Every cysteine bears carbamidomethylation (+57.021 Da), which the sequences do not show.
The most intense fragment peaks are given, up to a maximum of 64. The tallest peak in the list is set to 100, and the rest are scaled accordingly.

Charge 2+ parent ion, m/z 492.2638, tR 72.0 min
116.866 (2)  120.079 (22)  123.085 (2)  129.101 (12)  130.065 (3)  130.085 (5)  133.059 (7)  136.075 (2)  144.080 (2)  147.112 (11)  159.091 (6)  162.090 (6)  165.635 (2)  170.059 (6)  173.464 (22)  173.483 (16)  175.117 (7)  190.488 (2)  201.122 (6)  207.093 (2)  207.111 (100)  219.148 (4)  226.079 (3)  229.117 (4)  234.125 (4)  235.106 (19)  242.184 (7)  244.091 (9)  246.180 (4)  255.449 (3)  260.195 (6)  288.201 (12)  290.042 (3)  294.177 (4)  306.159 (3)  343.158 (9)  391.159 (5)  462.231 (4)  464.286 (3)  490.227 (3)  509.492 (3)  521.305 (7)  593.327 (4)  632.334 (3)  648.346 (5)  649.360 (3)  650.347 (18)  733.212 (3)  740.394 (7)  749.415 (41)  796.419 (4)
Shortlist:
1. SFVENFLK: 99%
Modifications: none; Monoisotopic mass: 982.5124 Da; Precursor mass error: +0.7 ppm; Explained intensity: 65%; Bonds covered: 5 of 7; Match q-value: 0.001; From protein: Dehydrogenase reductase SDR family member 13-like protein (ROHU_018944, A0A498NET8); Location: 74-81; Protein's organism: Labeo rohita
Assigned peaks:
116.866 (2)[?]  120.079 (22)[F immonium]  123.085 (2)[?]  129.101 (12)[y1-H2O+]  130.065 (3)[?]  130.085 (5)[y1-NH3+]  133.059 (7)[?]  136.075 (2)[?]  144.080 (2)[?]  147.112 (11)[y1+]  159.091 (6)[?]  162.090 (6)[?]  165.635 (2)[?]  170.059 (6)[?]  173.464 (22)[?]  173.483 (16)[?]  175.117 (7)[?]  190.488 (2)[?]  201.122 (6)[internal VE-CO]  207.093 (2)[?]  207.111 (100)[a2+]  219.148 (4)[?]  226.079 (3)[internal EN-H2O]  229.117 (4)[internal VE]  234.125 (4)[?]  235.106 (19)[b2+]  242.184 (7)[y2-H2O+]  244.091 (9)[internal EN]  246.180 (4)[?]  255.449 (3)[?]  260.195 (6)[y2+]  288.201 (12)[?]  290.042 (3)[?]  294.177 (4)[?]  306.159 (3)[?]  343.158 (9)[internal VEN]  391.159 (5)[internal ENF]  462.231 (4)[?]  464.286 (3)[?]  490.227 (3)[internal FVEN]  509.492 (3)[?]  521.305 (7)[y4+]  593.327 (4)[?]  632.334 (3)[y5-H2O+]  648.346 (5)[?]  649.360 (3)[?]  650.347 (18)[y5+]  733.212 (3)[?]  740.394 (7)[?]  749.415 (41)[y6+]  796.419 (4)[?]

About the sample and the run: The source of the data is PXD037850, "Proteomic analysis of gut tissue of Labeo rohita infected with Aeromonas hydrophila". Sample species: Labeo rohita. Peptides were generated by digestion with trypsin. The fragmentation method was HCD, and the measurements were made on Orbitrap Fusion.